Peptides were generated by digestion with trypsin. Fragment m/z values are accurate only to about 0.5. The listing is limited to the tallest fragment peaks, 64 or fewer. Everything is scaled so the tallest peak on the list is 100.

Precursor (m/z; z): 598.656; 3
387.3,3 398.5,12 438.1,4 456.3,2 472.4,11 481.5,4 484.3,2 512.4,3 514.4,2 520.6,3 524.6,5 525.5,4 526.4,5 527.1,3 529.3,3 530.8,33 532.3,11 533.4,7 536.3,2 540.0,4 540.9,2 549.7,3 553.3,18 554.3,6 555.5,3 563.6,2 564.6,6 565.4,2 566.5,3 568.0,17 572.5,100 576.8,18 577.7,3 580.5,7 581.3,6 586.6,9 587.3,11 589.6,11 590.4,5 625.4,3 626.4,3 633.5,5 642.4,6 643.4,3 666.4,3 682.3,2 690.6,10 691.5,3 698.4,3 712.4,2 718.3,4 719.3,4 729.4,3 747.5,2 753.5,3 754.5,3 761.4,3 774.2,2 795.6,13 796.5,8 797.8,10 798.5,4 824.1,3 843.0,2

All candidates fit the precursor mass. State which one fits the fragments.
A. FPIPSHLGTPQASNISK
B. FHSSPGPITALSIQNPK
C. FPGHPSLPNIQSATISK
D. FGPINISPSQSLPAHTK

Candidate D, FGPINISPSQSLPAHTK. Matched b and y ions: 5 for A, 2 for B, 5 for C and 15 for D.

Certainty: confident, 99%
Labelled peaks:
530.8	y15+++
553.3	y5
576.8	y11++
568.0	y11-H2O++
795.6	y15++
690.6	y13++
554.3	y5 isotope
642.4	b6
753.5	y7
729.4	b7
666.4	y6
529.3	b5
643.4	b6 isotope
456.3	y4